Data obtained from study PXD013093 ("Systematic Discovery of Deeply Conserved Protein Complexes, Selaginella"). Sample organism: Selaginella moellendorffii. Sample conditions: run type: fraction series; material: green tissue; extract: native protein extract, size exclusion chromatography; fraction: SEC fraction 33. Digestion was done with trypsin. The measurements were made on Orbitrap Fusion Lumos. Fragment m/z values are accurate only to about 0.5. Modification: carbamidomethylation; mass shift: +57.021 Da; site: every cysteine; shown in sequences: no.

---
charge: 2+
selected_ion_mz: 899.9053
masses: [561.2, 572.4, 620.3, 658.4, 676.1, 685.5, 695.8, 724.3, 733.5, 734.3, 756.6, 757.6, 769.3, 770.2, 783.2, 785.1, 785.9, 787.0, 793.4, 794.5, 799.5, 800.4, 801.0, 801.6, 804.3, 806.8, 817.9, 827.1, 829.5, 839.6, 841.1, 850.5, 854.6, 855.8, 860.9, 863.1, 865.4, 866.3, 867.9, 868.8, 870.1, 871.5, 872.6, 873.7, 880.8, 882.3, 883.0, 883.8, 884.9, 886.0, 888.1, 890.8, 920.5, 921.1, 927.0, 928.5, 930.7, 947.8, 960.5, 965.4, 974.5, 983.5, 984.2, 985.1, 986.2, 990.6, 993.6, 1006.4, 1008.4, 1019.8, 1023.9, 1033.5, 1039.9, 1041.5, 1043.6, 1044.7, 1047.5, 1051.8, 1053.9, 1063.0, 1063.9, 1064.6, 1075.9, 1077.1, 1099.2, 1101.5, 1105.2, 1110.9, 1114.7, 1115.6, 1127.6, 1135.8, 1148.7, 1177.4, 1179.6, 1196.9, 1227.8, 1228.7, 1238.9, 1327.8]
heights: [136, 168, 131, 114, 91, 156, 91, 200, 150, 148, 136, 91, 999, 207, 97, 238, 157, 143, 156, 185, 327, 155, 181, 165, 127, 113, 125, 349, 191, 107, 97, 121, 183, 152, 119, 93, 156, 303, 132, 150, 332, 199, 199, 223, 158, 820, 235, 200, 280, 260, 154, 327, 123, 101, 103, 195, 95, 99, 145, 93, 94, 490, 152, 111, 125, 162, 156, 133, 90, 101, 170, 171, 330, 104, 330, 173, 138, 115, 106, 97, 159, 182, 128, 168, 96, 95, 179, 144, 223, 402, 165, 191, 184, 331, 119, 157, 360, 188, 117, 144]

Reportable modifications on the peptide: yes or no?
Yes, namely oxidation on M13.

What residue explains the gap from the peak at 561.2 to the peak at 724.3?
A residue mass of 163.1, that of tyrosine (Y), matches the observed gap of 163.1.

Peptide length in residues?
Number of residues: 15.

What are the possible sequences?
DFPLVLADGFYHM[+15.9949]EE
Certainty: 98%

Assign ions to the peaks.
y4 (561.2) | y5 +Y (724.3) | y8 +DGF (1043.6) | y9 +A (1114.7) | y10 +L (1227.8) | y13^2 +PLV (769.3) | b5 (572.4) | b6 +L (685.5) | b7 +A (756.6) | b11 (1238.9) | y6 or b8 (871.5) | y7 or b9 (928.5) | parent-H2O^2 (890.8) | y8+i (1044.7) | y10+i (1228.7)